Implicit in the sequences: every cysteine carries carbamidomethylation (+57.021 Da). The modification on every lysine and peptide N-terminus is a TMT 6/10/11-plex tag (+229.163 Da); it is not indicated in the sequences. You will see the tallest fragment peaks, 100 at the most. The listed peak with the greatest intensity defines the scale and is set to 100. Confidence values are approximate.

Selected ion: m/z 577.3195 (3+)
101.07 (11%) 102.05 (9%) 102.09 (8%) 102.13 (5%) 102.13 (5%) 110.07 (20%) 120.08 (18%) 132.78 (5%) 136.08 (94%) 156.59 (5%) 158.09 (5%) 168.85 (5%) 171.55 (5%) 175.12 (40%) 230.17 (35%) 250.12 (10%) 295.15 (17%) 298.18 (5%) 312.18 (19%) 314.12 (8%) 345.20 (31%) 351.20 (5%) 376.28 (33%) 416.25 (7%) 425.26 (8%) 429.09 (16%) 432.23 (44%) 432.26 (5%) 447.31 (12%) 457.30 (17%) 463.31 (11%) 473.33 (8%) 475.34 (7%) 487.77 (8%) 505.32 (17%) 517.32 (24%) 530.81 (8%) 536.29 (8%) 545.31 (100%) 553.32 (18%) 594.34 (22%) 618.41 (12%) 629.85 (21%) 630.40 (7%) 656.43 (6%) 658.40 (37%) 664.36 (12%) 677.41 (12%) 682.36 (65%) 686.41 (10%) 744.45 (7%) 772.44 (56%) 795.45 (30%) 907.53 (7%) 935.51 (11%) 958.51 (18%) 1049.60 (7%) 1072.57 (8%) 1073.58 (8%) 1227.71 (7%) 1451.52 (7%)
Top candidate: N[Deamidated]SLINYLEQIHR
Probability correct: 99%
Monoisotopic mass: 1728.9362 Da
Precursor mass error: +0.3 ppm
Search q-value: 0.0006
Protein: Carboxypeptidase E (Cpe, P15087)
Precursor neutral mass: 1728.937 Da
Order taken from the database: none
Assigned peaks:
| m/z | ion |
|---|---|
| 101.07 | imm. Q |
| 102.05 | imm. E |
| 110.07 | imm. H |
| 136.08 | imm. Y |
| 156.59 | y2++ |
| 158.09 | y1-NH3 |
| 175.12 | y1 |
| 230.17 | tag ion |
| 295.15 | y2-NH3 |
| 312.18 | y2 |
| 345.20 | b1 |
| 425.26 | y3 |
| 432.23 | b2 |
| 517.32 | a3 |
| 536.29 | y4-NH3 |
| 545.31 | b3 |
| 553.32 | y4 |
| 630.40 | a4 |
| 658.40 | b4 |
| 664.36 | y5-H2O |
| 682.36 | y5 |
| 744.45 | a5 |
| 772.44 | b5 |
| 795.45 | y6 |
| 958.51 | y7 |

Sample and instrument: Organism(s): Rattus norvegicus. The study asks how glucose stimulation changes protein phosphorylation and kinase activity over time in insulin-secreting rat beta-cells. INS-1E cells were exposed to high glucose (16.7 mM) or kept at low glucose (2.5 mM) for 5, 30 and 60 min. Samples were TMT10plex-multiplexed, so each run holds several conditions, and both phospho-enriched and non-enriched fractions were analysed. Sample conditions: strain: INS-1E; material: cell lysate; medium: Krebs-Ringer bicarbonate HEPES buffer; multiplexed conditions: high glucose 16.7 mM and low glucose 2.5 mM at 5, 30 and 60 min. The digesting enzyme was trypsin. Measured on LTQ Orbitrap Elite.